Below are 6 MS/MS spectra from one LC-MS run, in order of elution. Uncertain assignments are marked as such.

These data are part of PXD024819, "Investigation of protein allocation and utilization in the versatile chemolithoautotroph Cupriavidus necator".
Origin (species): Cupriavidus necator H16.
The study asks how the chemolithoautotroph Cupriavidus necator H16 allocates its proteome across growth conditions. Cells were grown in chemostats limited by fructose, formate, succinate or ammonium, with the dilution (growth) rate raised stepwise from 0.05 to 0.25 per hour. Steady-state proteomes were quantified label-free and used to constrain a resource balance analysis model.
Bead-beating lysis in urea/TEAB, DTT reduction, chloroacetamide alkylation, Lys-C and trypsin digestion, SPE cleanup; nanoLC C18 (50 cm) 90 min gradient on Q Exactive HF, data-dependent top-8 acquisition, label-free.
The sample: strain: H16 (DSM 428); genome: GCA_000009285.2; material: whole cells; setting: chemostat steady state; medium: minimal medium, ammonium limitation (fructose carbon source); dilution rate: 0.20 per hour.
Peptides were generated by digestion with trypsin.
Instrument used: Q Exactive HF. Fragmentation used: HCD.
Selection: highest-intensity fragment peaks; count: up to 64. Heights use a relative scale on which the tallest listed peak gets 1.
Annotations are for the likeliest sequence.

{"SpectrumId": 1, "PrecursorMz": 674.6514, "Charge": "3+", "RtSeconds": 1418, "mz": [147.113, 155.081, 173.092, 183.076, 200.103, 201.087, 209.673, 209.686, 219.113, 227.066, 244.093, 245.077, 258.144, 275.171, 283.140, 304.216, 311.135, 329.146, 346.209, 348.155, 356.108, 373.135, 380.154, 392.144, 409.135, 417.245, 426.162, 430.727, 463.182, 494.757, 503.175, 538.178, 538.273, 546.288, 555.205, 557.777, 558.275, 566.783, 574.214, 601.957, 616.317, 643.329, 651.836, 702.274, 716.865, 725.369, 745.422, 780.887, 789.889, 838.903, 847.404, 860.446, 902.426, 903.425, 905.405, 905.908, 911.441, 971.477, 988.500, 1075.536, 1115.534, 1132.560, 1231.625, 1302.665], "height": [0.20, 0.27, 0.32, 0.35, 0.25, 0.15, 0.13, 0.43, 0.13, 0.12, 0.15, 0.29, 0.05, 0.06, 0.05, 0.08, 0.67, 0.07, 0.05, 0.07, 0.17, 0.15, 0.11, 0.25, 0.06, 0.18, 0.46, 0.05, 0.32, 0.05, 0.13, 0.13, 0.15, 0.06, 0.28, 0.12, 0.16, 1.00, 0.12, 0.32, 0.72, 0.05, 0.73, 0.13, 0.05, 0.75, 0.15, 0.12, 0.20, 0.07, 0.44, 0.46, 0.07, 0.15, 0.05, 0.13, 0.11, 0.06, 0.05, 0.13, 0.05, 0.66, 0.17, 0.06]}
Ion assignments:
- y1, 147.113
- y2, 275.171
- y3, 346.209
- y4, 417.245
- y5, 546.288
- y7, 745.422
- y8, 860.446
- y8^2+, 430.727
- y9, 988.500
- y9^2+, 494.757
- y10, 1075.536
- y10^2+, 538.273
- y11, 1132.560
- y11^2+, 566.783
- y12, 1231.625
- y12^2+, 616.317
- y13, 1302.665
- y13^2+, 651.836
- y14^2+, 725.369
- y15^2+, 789.889
- y16^2+, 847.404
- y17^2+, 911.441
- b2, 201.087
- b3, 329.146
- y2-NH3, 258.144
- y9-NH3, 971.477
- y11-NH3, 1115.534
- y11-H2O^2+, 557.777
- y11-NH3^2+, 558.275
- y13-NH3^2+, 643.329
- y15-H2O^2+, 780.887
- y17-H2O^2+, 902.426
- b2-H2O, 183.076
- b3-H2O, 311.135
- b4-H2O, 426.162
- b5-H2O, 555.205
- b6-H2O, 702.274
- a2, 173.092
- AQ internal, 200.103
- FA internal, 219.113
- DE-H2O internal, 227.066
- QD internal, 244.093
- DE internal, 245.077
- EFA internal, 348.155
- QDE internal, 373.135
- DEF internal, 392.144
- DEFA internal, 463.182
Peptide call: EAQDEFAVGSQN(+0.98)KAEAAQK, probability 99%
Precursor neutral mass: 2020.932 Da

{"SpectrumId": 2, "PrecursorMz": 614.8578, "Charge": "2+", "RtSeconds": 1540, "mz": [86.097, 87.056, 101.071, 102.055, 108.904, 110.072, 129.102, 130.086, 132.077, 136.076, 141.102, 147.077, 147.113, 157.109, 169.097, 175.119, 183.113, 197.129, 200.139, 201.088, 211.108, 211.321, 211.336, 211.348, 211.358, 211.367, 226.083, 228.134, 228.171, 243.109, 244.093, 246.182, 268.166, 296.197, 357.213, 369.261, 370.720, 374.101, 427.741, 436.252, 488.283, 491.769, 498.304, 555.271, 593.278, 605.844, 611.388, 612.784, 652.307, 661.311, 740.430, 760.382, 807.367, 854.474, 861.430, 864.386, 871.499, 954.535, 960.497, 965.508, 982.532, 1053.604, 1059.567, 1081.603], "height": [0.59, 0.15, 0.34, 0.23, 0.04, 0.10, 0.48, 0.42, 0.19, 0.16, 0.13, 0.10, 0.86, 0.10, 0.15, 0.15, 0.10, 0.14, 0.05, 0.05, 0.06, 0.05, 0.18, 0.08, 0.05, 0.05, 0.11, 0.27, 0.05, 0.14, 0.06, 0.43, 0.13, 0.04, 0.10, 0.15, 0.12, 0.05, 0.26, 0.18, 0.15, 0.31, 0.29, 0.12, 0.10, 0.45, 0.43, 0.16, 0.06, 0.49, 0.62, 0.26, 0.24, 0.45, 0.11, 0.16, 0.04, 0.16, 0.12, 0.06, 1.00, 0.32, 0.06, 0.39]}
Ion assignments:
- y1, 147.113
- y2, 246.182
- y4, 488.283
- b3, 369.261
- b4, 498.304
- b5, 611.388
- b6, 740.430
- b6^2+, 370.720
- b7, 854.474
- b7^2+, 427.741
- b8, 982.532
- b8^2+, 491.769
- b9, 1081.603
- y1-H2O, 129.102
- y1-NH3, 130.086
- y2-H2O, 228.171
- y3-NH3, 357.213
- y9-H2O, 1053.604
- b8-NH3, 965.508
- a8, 954.535
- parent-NH3^2+, 605.844
- QV-CO internal, 200.139
- EN-H2O internal, 226.083
- QV internal, 228.134
- NQ internal, 243.109
- EN internal, 244.093
- L/I immonium, 86.097
- N immonium, 87.056
- Q immonium, 101.071
- E immonium, 102.055
Peptide call: RLVELENQVK at M+1, probability 99%
Precursor neutral mass: 1227.701 Da (M+1 peak)

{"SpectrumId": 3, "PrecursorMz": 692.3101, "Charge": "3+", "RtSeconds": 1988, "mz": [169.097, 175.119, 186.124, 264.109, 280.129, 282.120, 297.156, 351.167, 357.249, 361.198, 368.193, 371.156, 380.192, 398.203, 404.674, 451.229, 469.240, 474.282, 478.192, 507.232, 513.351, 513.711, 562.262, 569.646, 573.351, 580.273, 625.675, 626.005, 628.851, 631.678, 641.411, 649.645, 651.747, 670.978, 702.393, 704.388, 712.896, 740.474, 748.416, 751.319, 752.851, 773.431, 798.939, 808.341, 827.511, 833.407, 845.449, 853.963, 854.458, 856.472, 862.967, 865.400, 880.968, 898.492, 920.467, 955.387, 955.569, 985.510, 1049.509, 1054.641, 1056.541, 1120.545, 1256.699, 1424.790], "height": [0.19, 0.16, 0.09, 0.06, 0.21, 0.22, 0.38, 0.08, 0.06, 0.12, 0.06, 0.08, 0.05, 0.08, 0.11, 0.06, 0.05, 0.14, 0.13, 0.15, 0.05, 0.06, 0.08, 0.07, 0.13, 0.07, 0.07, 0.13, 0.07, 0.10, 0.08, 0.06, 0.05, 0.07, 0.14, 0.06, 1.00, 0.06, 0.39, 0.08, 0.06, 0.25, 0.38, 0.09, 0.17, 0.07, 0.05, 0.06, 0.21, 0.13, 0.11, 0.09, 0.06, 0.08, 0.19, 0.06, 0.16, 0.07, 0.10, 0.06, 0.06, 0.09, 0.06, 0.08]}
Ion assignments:
- y1, 175.119
- y2, 361.198
- y3, 474.282
- y4, 573.351
- y5, 702.393
- y6, 773.431
- y7, 920.467
- y8, 1049.509
- y9, 1120.545
- b3, 282.120
- b6, 507.232
- b10^2+, 478.192
- b11^2+, 513.711
- b13^2+, 651.747
- y7-CH4SO, 856.472
- y8-CH4SO, 985.510
- y9-CH4SO, 1056.541
- b3-H2O, 264.109
- parent-CH4SO^3+, 670.978
Peptide call: SGHPGAPMGM(+31.99)AEM(+15.99)AEVLWR, probability 50%; SGHPGAPM(+31.99)GMAEM(+15.99)AEVLWR, probability 35%
Same sequence; the site is what is uncertain.
Precursor neutral mass: 2073.908 Da

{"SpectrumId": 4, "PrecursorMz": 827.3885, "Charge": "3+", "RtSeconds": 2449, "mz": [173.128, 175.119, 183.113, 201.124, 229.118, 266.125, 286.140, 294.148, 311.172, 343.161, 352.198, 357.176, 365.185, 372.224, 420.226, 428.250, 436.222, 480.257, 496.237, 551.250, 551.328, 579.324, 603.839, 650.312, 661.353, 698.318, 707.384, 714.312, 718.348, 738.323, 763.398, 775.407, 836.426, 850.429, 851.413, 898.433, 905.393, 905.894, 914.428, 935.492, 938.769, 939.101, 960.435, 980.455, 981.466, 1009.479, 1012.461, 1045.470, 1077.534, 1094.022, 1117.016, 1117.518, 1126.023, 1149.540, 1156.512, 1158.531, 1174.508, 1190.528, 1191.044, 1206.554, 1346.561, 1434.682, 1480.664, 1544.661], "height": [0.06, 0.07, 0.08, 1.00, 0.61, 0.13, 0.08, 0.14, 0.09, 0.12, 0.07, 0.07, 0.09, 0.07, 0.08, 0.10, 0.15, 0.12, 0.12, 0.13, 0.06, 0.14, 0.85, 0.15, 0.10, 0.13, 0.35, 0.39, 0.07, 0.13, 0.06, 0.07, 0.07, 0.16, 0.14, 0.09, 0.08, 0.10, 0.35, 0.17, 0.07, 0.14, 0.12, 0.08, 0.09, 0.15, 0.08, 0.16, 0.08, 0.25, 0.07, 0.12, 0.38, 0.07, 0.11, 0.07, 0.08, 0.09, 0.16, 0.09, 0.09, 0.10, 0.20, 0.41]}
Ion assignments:
- y2, 294.148
- y3, 365.185
- y4, 436.222
- y5, 551.250
- y6, 714.312
- y8, 914.428
- y9, 1045.470
- y10, 1174.508
- y12, 1346.561
- y14, 1544.661
- y16^2+, 905.393
- y18^2+, 1012.461
- y21^2+, 1126.023
- b2, 229.118
- b3, 286.140
- b4, 343.161
- b9, 935.492
- b14, 1434.682
- y4-CH4SO, 372.224
- y6-CH4SO, 650.312
- y7-CH4SO, 763.398
- y8-CH4SO, 850.429
- y9-CH4SO, 981.466
- y14-CH4SO, 1480.664
- y18-CH4SO^2+, 980.455
- y21-CH4SO^2+, 1094.022
- y21-H2O^2+, 1117.016
- y21-NH3^2+, 1117.518
- a2, 201.124
- HQ internal, 266.125
- TLH internal, 352.198
- EGGI internal, 357.176
- TLHQ internal, 480.257
- y16^2+ isotope, 905.894
Peptide call: VEGGITLHQPTGDEMSIYDAAM(+15.99)K at M+1, probability 99%
Precursor neutral mass: 2479.144 Da (M+1 peak)

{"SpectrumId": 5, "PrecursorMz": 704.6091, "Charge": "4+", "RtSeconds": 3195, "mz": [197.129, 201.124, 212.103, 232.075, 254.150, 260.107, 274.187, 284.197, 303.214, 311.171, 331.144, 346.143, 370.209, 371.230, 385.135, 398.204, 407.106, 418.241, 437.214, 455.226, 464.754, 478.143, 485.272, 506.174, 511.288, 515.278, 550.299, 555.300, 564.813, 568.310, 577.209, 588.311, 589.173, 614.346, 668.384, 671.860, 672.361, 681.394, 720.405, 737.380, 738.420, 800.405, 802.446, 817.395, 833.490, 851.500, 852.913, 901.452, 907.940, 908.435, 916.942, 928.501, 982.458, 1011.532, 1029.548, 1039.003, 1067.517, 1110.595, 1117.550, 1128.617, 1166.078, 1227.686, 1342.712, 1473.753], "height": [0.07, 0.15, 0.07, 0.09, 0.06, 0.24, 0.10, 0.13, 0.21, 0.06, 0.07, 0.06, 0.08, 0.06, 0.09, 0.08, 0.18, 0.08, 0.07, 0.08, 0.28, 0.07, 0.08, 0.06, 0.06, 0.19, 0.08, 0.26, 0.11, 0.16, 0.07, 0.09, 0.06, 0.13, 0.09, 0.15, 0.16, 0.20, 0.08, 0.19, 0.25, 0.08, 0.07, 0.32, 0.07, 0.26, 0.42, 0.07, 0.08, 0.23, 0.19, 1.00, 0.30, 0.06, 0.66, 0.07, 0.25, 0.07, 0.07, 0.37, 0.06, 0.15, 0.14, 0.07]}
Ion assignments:
- y2, 303.214
- y3, 418.241
- y4, 555.300
- y5, 668.384
- y7, 928.501
- y7^2+, 464.754
- y8, 1029.548
- y8^2+, 515.278
- y9, 1128.617
- y9^2+, 564.813
- y10, 1227.686
- y10^2+, 614.346
- y11, 1342.712
- y11^2+, 671.860
- y12, 1473.753
- y12^2+, 737.380
- y13^2+, 817.395
- y14^2+, 852.913
- y15^2+, 916.942
- y16^2+, 982.458
- y17^2+, 1039.003
- y18^2+, 1067.517
- b3, 284.197
- b4, 371.230
- b6, 485.272
- b8, 681.394
- b9, 738.420
- b10, 851.500
- b12, 1110.595
- y8-H2O, 1011.532
- y15-H2O^2+, 907.940
- y15-NH3^2+, 908.435
- b9-H2O, 720.405
- b10-H2O, 833.490
- PV internal, 197.129
- LS internal, 201.124
- GGP internal, 212.103
- AC(+57.02) internal, 232.075
- GPV internal, 254.150
- MQ internal, 260.107
- GGPV internal, 311.171
- MQA internal, 331.144
- MDV internal, 346.143
- C(+57.02)MD internal, 407.106
- AC(+57.02)MD internal, 478.143
- C(+57.02)MDV internal, 506.174
- y11^2+ isotope, 672.361
Peptide call: AVLSGGPVGIMQAC(+57.02)MDVVTPYIHDRK at M+1, probability 99%
Precursor neutral mass: 2814.407 Da (M+1 peak)

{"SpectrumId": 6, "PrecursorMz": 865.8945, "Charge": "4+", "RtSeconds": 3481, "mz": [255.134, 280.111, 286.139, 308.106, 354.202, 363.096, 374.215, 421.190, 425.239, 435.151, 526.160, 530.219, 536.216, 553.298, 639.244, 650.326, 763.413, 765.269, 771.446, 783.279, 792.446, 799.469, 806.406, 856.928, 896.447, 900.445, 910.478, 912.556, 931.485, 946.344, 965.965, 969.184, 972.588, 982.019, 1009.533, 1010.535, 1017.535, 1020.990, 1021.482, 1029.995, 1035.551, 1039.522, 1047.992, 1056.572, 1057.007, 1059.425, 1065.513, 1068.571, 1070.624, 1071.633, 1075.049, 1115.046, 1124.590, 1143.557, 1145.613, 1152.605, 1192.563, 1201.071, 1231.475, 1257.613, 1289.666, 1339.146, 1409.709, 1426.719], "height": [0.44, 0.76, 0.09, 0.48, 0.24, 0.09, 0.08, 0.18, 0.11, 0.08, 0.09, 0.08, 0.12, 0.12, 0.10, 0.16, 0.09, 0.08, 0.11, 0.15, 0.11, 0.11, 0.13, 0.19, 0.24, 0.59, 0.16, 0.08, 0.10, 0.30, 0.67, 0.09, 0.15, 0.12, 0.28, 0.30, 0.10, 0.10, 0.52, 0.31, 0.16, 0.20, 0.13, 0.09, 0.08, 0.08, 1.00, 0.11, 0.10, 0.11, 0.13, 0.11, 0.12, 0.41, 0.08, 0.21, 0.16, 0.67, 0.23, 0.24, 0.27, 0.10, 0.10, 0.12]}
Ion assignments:
- y3, 374.215
- y5, 650.326
- y6, 763.413
- y7, 910.478
- y8, 1039.522
- y9, 1152.605
- y10, 1289.666
- y11, 1426.719
- y13^2+, 806.406
- y14^2+, 856.928
- y15^2+, 900.445
- y16^2+, 965.965
- y17^2+, 1029.995
- y18^2+, 1065.513
- y19^2+, 1115.046
- y20^2+, 1143.557
- y21^2+, 1201.071
- y22^2+, 1257.613
- y23^2+, 1339.146
- b2, 308.106
- b3, 421.190
- b4, 536.216
- b6, 783.279
- b7, 946.344
- b8, 1059.425
- b10, 1231.475
- y17-H2O^2+, 1020.990
- y17-NH3^2+, 1021.482
- y18-NH3^2+, 1057.007
- y21-NH3^2+, 1192.563
- b6-H2O, 765.269
- a2, 280.111
- IDG internal, 286.139
- DSC(+57.02) internal, 363.096
- DSC(+57.02)Y internal, 526.160
Peptide call: C(+57.02)FIDSC(+57.02)YIDGVAQMSTGQHHLEFLFEQAR at M+1, probability 99%
Precursor neutral mass: 3459.549 Da (M+1 peak)